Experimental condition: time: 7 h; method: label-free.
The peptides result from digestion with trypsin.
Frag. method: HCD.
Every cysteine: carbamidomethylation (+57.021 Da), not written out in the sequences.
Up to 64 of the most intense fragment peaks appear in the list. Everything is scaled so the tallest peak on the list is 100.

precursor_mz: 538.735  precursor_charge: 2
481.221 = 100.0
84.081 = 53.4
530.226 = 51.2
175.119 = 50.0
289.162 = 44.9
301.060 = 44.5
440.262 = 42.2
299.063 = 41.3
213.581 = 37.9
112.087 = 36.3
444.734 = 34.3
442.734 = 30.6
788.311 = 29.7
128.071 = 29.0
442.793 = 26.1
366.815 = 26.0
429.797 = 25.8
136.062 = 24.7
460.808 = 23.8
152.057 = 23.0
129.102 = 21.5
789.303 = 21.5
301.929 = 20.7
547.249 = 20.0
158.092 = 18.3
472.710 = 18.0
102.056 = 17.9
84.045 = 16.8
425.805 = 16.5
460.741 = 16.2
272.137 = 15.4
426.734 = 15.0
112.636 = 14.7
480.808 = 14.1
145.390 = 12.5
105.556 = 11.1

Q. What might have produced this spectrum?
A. DREEEENR
Assignment confidence: strong, 95%

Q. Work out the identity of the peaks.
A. y1 = 175.119; y2 = 289.162; y4 = 547.249; y7^2 = 481.221; b2 = 272.137; b4 = 530.226; b6 = 788.311; y1-NH3 = 158.092; y7-NH3^2 = 472.710; imm E-H2O = 84.045; imm E = 102.056; imm R-NH3 = 112.087

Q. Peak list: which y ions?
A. y1, y2, y4 and y7.

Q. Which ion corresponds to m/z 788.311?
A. The ion at m/z 788.311 is b6, corresponding to the first 6 residues (DREEEE), charge 1+.